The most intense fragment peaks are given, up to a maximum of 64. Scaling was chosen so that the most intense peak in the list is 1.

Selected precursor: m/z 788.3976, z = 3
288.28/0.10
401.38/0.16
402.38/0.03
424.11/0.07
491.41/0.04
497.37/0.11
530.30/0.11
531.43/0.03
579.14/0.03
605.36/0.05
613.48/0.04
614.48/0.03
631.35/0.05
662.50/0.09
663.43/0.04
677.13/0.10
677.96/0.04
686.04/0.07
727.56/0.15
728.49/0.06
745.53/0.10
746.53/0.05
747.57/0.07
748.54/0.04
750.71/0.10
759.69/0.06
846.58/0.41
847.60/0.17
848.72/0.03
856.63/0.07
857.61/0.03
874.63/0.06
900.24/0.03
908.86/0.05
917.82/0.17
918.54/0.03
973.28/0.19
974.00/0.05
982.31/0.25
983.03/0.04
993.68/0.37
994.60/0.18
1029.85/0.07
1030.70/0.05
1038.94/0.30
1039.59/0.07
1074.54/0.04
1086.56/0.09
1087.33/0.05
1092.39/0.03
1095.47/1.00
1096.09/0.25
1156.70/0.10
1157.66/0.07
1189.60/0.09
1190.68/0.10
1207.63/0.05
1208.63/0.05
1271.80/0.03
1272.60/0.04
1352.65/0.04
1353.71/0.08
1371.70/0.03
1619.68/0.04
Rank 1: [iTRAQ8plex]-SVNGLAFYDW[Dioxidation]ENTELIR
Certainty: highly likely
Modified residues: an iTRAQ 8-plex tag on the N-terminus and dioxidation on W10; Monoisotopic mass: 2362.1748 Da; Precursor mass error: -1.6 ppm; Bonds covered: 14 of 16; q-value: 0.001; Neutral mass: 2362.171 Da
Labelled peaks:
1095.47,b16++
846.58,b6+
993.68,b7+
1038.94,b15++
982.31,b14++
973.28,b14-H2O++
994.60,b7+ isotope
917.82,b13++
847.60,b6+ isotope
401.38,y3+
727.56,y6-H2O+
497.37,b7++
530.30,y4+
1156.70,b8+
745.53,y6+
1190.68,y9-NH3+
677.13,y10-H2O++
288.28,y2+
750.71,y11-H2O++
1189.60,y9-H2O+
662.50,b4+
1353.71,y10-NH3+
1157.66,b8+ isotope
686.04,y10++
747.57,a5+
856.63,y7-H2O+
759.69,y11++
874.63,y7+
1207.63,y9+
746.53,y6+ isotope
631.35,y5+
605.36,b3+
613.48,y5-H2O+
663.43,b4+ isotope
491.41,b2+
1352.65,y10-H2O+
531.43,y4+ isotope
402.38,y3+ isotope
579.14,b8++
1271.80,b9+

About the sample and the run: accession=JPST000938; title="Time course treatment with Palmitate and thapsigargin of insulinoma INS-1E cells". The biological source of the sample is Rattus rattus. Recorded for this sample: material: INS-1E insulinoma cells; strain: INS-1E. Digested with trypsin. Instrument and fragmentation method: LTQ Orbitrap Velos, CID. MS2 resolution: low (0.5 m/z tolerance).